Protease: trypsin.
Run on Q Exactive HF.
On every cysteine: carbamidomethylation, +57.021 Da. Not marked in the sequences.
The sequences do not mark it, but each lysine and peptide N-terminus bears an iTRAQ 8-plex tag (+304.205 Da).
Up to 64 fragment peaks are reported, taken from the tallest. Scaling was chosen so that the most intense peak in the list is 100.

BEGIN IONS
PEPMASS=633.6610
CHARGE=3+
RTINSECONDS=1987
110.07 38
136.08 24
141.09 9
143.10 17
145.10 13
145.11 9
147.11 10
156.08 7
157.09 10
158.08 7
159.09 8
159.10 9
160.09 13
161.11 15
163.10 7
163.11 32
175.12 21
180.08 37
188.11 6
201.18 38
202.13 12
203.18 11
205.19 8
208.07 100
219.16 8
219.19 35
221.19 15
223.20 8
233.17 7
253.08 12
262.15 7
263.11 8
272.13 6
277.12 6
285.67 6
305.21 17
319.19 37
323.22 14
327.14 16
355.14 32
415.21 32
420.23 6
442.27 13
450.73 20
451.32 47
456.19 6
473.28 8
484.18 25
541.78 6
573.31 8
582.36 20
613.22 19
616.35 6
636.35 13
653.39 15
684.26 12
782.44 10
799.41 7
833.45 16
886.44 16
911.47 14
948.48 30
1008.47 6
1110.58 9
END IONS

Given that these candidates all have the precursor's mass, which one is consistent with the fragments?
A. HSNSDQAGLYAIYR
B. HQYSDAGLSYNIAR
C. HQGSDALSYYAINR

Option C: HQGSDALSYYAINR. Matching the b and y ions to the spectrum gives 2 for A, 5 for B and 9 for C.

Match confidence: secure, 99%
Annotation: y1 +R = 175.12, y4 +AIN = 473.28, y5 +Y = 636.35, y6 +Y = 799.41, y7 +S = 886.44, b1 +H = 442.27, b2^2 +Q = 285.67, b5^2 +GSD = 415.21, b6^2 +A = 450.73, y2-NH3 = 272.13, b8-H2O^2 = 541.78, imm H = 110.07, imm Y = 136.08